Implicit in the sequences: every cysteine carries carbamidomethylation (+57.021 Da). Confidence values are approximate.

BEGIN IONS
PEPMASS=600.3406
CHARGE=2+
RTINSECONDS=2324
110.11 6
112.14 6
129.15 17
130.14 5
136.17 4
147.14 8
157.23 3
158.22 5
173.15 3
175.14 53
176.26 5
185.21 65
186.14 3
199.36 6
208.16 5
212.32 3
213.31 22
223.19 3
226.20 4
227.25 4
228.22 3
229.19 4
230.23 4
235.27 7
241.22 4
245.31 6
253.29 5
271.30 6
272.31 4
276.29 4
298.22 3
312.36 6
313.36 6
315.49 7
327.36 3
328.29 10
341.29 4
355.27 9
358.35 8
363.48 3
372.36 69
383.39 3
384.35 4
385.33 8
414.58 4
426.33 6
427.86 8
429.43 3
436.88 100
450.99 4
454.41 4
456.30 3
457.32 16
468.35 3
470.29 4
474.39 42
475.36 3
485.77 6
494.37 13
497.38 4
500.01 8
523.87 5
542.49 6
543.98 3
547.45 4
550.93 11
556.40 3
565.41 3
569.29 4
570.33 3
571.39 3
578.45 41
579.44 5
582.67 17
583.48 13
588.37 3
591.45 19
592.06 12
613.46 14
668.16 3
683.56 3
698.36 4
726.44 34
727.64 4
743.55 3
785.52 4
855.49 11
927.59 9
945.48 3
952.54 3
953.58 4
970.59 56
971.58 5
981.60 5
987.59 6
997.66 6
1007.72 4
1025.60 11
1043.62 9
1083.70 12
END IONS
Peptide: VIDELRPTTR
How sure: firm, 99%
PTMs: none
Calculated mass: 1198.6670 Da
Explained intensity: 59%
Cleavages seen: 7 of 9
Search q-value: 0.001
Measured neutral mass: 1198.667 Da
Assignments:
157.23	y1-H2O
158.22	y1-NH3
175.14	y1
185.21	a2
213.31	b2
276.29	y2
328.29	b3
372.36	y6++
436.88	y7++
456.30	y4-H2O
457.32	b4
474.39	y4
475.36	y4 isotope
494.37	y8++
550.93	y9++
591.45	parent-H2O++
613.46	y5-NH3
726.44	b6
743.55	y6
855.49	y7-NH3
970.59	y8-NH3
971.58	y8-NH3 isotope
987.59	y8
997.66	a9
1007.72	b9-H2O
1025.60	b9
1083.70	y9-NH3

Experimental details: Sample species: Salmonella phage SPN3US. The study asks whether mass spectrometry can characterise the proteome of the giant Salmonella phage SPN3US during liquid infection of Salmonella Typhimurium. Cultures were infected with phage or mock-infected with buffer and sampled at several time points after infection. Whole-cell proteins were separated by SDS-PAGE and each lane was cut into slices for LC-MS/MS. Experimental condition: material: cells; medium: M9CA medium with glucose. Digestion of the proteins employed trypsin. MS used: Orbitrap Fusion Lumos. Fragments were measured at unit resolution, so match them within 0.5 m/z.